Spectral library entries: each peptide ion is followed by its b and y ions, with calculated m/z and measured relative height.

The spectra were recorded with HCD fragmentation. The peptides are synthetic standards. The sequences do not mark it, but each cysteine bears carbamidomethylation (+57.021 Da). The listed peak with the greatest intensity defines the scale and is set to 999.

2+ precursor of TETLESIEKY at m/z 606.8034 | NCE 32
	182.081,999 (y1)
	231.098,978 (b2)
	310.176,458 (y2)
	332.145,291 (b3)
	439.219,270 (y3)
	445.229,42 (b4)
	552.303,104 (y4)
	574.272,42 (b5)
	639.335,312 (y5)
	768.377,416 (y6)
	881.461,250 (y7)
	903.431,562 (b8)
	982.509,749 (y8)
	1111.552,42 (y9)

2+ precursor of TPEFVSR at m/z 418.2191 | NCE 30
	175.119,120 (y1)
	199.108,320 (b2)
	262.151,140 (y2)
	328.150,50 (b3)
	361.219,210 (y3)
	367.695,999 (y6 2+)
	475.219,10 (b4)
	508.288,809 (y4)
	637.330,859 (y5)
	734.383,250 (y6)

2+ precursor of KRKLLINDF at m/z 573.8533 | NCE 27
	166.086,70 (y1)
	281.113,80 (y2)
	376.779,60 (b6 2+)
	395.156,100 (y3)
	413.298,20 (b3)
	433.800,290 (b7 2+)
	491.314,999 (b8 2+)
	508.240,30 (y4)
	509.806,20 (y8 2+)
	526.382,30 (b4)
	639.466,120 (b5)
	752.550,260 (b6)
	862.503,20 (y7)
	866.593,80 (b7)
	981.620,30 (b8)

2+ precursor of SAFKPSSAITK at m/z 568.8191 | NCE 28
	147.113,80 (y1)
	159.076,60 (b2)
	248.160,160 (y2)
	306.145,60 (b3)
	352.203,10 (y7 2+)
	361.245,20 (y3)
	416.250,90 (y8 2+)
	434.240,20 (b4)
	489.785,100 (y9 2+)
	495.766,20 (b10 2+)
	519.314,10 (y5)
	525.303,40 (y10 2+)
	606.346,30 (y6)
	618.325,10 (b6)
	703.398,999 (y7)
	705.357,10 (b7)
	776.394,100 (b8)
	831.493,140 (y8)
	889.478,110 (b9)
	978.562,70 (y9)
	990.525,40 (b10)